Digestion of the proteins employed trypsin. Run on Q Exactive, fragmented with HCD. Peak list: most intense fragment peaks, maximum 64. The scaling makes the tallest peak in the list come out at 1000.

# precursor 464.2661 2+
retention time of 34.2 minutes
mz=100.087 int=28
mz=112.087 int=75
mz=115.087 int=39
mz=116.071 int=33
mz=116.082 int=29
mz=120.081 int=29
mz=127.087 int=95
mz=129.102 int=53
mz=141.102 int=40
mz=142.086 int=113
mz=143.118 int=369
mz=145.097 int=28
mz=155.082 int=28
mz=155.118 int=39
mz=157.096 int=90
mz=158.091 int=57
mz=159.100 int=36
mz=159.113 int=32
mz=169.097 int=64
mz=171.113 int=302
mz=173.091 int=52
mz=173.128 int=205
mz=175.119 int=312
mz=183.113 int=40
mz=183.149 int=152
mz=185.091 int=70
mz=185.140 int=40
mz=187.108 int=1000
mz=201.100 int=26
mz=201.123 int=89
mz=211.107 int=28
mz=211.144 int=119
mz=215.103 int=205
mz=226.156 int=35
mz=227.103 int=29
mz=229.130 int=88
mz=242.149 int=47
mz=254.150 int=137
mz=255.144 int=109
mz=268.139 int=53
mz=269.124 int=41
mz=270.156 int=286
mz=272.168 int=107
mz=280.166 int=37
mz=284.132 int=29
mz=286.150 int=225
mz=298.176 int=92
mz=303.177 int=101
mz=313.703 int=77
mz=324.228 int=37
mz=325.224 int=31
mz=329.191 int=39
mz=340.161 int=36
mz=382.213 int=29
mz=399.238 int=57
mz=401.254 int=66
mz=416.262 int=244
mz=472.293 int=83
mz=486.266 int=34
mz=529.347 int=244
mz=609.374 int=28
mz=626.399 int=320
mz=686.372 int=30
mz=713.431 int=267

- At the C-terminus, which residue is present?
  R = arginine.

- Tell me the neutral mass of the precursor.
  M = (m/z − 1.00728) × 2 = 926.518 Da.

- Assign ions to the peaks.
  112.087 -> imm(R-NH3), 157.096 -> internal SP-CO, 158.091 -> y1-NH3+, 175.119 -> y1+, 183.149 -> internal PL-CO, 185.091 -> internal SP, 187.108 -> a2+, 211.144 -> internal PL, 215.103 -> b2+, 242.149 -> internal IQ, 280.166 -> internal SPL-H2O, 286.150 -> y2-NH3+, 298.176 -> internal SPL, 303.177 -> y2+, 313.703 -> y5++, 324.228 -> internal PLI, 399.238 -> y3-NH3+, 416.262 -> y3+, 529.347 -> y4+, 609.374 -> y5-NH3+, 626.399 -> y5+, 713.431 -> y6+

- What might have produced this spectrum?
  DVSPLIQR (99%)

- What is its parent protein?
  NADH dehydrogenase [ubiquinone] 1 alpha subcomplex subunit 7 (ND-B14.5A, Q8SYB3), residues 7 to 14.